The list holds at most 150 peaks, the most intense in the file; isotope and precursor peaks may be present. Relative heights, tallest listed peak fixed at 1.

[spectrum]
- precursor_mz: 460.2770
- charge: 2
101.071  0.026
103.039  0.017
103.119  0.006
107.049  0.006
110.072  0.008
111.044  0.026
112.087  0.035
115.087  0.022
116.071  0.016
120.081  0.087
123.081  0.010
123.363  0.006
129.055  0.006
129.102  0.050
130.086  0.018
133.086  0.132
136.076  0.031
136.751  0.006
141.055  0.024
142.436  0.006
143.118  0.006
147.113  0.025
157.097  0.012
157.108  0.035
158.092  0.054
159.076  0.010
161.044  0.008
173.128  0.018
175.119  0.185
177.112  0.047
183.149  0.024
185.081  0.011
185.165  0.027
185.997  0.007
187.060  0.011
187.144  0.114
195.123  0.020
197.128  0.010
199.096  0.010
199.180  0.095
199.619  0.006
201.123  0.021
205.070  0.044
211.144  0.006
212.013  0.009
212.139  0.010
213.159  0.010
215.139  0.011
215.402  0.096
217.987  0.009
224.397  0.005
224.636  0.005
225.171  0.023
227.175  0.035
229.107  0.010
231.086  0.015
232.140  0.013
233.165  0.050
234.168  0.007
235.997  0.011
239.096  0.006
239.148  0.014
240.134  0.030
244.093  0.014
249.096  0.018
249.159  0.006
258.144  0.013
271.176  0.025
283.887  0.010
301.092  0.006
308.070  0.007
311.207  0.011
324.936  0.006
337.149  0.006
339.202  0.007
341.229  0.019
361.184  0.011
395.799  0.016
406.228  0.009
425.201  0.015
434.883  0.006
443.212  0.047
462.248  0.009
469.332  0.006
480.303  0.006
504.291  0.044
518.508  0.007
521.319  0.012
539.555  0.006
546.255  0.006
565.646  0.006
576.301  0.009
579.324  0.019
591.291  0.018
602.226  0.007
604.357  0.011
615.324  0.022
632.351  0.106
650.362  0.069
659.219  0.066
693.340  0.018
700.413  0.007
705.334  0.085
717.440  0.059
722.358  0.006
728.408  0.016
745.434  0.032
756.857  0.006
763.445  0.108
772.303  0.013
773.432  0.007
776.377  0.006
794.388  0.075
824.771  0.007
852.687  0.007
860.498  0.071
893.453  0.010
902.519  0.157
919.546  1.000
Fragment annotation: 101.07: imm(Q), 112.09: imm(R-17), 136.08: imm(Y), 157.11: y1-18, 158.09: y1-17, 175.12: y1, 271.18: y2-17, 341.23: b3, 504.29: b4, 579.32: y4, 604.36: a5, 615.32: b5-17, 632.35: b5, 650.36: y5, 717.44: a6, 728.41: b6-17, 745.43: b6, 763.45: y6, 919.55: p
First choice: RLAYQIR, probability 99%
Chemical formula: C41H70N14O10
Calculated monoisotopic mass: 918.5399 Da
Share of listed intensity explained: 46%
Observed mass: 918.539 Da
Residues whose order the peaks leave open: none

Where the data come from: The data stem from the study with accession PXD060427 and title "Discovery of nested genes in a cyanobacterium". The sample was taken from Synechocystis sp. PCC 6803. The study combined ribosome profiling and deep proteomics to identify nested genes in the cyanobacterium Synechocystis sp. PCC 6803. FLAG-tagged proteins, including nested-gene products and their host-gene products, with sfGFP-FLAG as control, were expressed from a rhamnose-inducible plasmid and subjected to anti-FLAG co-immunoprecipitation in triplicate. Recorded for this sample: strain: PCC 6803 wild type; material: cells; genotype: wild type carrying rhamnose-inducible FLAG-tagged protein plasmid; medium: CD medium, high-density cultivation; time: 24 h after rhamnose induction; extract: anti-FLAG co-immunoprecipitation eluate. Protein digestion was performed with trypsin. Analysis was carried out on Q Exactive HF. Processing: isotope clusters collapsed and converted to charge 1; other peaks left as measured.